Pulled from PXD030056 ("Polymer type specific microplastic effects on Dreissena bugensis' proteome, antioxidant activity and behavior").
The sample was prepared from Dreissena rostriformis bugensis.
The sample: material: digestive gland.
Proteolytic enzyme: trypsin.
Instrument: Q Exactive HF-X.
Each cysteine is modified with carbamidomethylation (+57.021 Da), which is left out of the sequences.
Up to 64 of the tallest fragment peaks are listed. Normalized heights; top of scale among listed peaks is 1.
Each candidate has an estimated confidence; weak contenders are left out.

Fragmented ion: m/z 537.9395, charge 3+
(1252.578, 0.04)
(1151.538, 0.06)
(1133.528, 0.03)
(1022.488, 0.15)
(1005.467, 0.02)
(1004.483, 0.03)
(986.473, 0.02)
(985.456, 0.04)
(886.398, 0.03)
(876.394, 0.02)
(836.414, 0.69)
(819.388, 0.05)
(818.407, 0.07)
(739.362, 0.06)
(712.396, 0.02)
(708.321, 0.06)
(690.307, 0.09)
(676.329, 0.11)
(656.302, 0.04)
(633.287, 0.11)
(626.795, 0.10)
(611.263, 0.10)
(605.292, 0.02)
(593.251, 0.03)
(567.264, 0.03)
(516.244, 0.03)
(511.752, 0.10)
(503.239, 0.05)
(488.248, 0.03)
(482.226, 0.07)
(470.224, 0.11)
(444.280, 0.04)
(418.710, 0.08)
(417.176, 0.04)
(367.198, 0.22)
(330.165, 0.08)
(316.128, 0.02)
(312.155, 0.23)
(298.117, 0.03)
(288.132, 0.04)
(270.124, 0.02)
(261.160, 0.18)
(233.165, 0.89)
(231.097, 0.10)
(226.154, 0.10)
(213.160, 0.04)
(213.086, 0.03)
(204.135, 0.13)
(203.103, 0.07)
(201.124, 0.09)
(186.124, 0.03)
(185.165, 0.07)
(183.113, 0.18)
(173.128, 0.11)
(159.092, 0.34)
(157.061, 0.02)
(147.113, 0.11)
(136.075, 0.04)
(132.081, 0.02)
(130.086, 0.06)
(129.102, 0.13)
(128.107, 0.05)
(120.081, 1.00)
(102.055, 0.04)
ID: FIVTEWPKEDYGK [confident]
Chemical formula: C77H110N16O22
Calculated monoisotopic mass: 1610.7981 Da
Intensity explained: 94%
Bond coverage: 11 of 12
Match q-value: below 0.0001
Assignments:
  147.113 y1 +K
  204.135 y2 +G
  367.198 y3 +Y
  482.226 y4 +D
  611.263 y5 +E
  739.362 y6 +K
  836.414 y7 +P
  418.710 y7++
  1022.488 y8 +W
  511.752 y8++
  1151.538 y9 +E
  1252.578 y10 +T
  626.795 y10++
  676.329 y11++ +V
  261.160 b2 +FI
  129.102 y1-H2O
  130.086 y1-NH3
  186.124 y2-H2O
  593.251 y5-H2O
  818.407 y7-H2O
  819.388 y7-NH3
  1004.483 y8-H2O
  1005.467 y8-NH3
  503.239 y8-NH3++
  1133.528 y9-H2O
  567.264 y9-H2O++
  233.165 a2
  173.128 int(VT-CO)
  183.113 int(VT-H2O)
  185.165 int(IV-CO)
  201.124 int(VT)
  203.103 int(TE-CO)
  213.086 int(TE-H2O)
  213.160 int(IV)
  226.154 int(PK)
  231.097 int(TE)
  288.132 int(EW-CO)
  298.117 int(EW-H2O)
  312.155 int(VTE-H2O)
  316.128 int(EW)
  330.165 int(VTE)
  417.176 int(TEW)
  470.224 int(PKED)
  516.244 int(VTEW)
  633.287 int(PKEDY)
  690.307 int(PKEDYG)
  102.055 imm E
  120.081 imm F
  136.075 imm Y
  159.092 imm W